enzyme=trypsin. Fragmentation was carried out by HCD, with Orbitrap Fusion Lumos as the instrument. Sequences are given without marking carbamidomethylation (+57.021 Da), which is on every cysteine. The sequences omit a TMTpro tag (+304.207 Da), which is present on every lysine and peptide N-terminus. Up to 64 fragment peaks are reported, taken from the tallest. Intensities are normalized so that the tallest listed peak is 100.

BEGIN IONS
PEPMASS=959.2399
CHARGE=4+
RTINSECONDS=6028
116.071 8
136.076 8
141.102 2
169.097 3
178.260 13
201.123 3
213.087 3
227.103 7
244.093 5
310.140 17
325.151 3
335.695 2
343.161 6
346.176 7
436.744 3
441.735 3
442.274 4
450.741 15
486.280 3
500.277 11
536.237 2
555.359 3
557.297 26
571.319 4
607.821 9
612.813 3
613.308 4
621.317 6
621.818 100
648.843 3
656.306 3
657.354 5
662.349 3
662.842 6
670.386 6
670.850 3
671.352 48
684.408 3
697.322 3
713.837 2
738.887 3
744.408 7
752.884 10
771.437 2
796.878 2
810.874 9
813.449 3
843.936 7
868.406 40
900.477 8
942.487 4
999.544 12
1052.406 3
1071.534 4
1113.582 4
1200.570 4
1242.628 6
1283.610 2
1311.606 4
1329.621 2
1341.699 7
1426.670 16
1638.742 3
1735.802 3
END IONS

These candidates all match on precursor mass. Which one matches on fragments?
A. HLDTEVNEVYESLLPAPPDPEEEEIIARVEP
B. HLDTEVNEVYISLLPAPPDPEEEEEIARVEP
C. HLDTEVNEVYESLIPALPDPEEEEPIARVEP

The answer is HLDTEVNEVYISLLPAPPDPEEEEEIARVEP, option B. In terms of matched b and y ions, the counts are 19 for A, 28 for B and 19 for C.

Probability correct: 99%
Peak labels: 621.818 [b8²⁺], 671.352 [b9²⁺], 868.406 [y15²⁺], 557.297 [b7²⁺], 310.140 [int. PPD], 1426.670 [y12], 450.741 [b5²⁺], 999.544 [b6], 752.884 [b10²⁺], 810.874 [y14-H2O²⁺], 900.477 [b5], 136.076 [imm Y], 116.071 [y1], 843.936 [b12-H2O²⁺], 227.103 [y2-H2O], 1341.699 [b9], 662.842 [b9-NH3²⁺], 343.161 [int. EVN], 670.386 [b3], 1242.628 [b8], 244.093 [int. NE], 571.319 [y5], 1071.534 [y9], 942.487 [y8], 1311.606 [y11-H2O], 1200.570 [y10], 613.308 [b8-NH3²⁺], 442.274 [b1], 1113.582 [b7], 662.349 [b9-H2O²⁺], 169.097 [int. PA], 555.359 [b2], 684.408 [y6], 813.449 [y7], 213.087 [int. PD], 441.735 [b5-H2O²⁺], 1638.742 [y14], 325.151 [int. EVN-H2O], 1735.802 [y15], 656.306 [y11-H2O²⁺], 201.123 [int. IS], 612.813 [b8-H2O²⁺], 141.102 [int. PA-CO], 335.695 [b3²⁺], 771.437 [b4], 536.237 [int. PPDPE], 713.837 [y12²⁺], 1329.621 [y11]